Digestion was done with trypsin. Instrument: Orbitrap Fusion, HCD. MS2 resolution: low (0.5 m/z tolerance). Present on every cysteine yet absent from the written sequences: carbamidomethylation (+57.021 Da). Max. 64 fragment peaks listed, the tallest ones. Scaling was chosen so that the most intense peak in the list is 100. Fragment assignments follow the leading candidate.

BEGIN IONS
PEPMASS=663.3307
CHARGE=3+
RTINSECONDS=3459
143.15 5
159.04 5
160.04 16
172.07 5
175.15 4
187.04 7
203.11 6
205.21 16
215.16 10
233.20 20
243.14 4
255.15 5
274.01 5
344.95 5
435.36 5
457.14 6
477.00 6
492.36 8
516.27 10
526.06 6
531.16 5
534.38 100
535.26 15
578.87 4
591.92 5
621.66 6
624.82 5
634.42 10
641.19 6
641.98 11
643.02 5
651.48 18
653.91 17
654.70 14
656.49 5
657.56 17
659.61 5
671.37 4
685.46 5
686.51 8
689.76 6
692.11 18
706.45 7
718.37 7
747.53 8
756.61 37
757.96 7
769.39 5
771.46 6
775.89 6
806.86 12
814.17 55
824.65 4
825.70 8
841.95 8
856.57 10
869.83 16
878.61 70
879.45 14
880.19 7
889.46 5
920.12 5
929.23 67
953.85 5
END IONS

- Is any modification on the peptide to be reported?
  No, none.

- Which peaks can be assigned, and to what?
  175.15 -> y1 +R; 685.46 -> y7; 534.38 -> y10^2 +PER; 591.92 -> y11^2 +D; 692.11 -> y13^2 +TV; 756.61 -> y14^2 +E; 814.17 -> y15^2 +D; 878.61 -> y16^2 +E; 929.23 -> y17^2 +T; 233.20 -> b2 +MT; 747.53 -> y14-H2O^2; 215.16 -> b2-H2O; 205.21 -> a2; 657.56 -> p-H2O^3

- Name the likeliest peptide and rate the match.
  MTEDETVDPERAVAVGLR, 0.99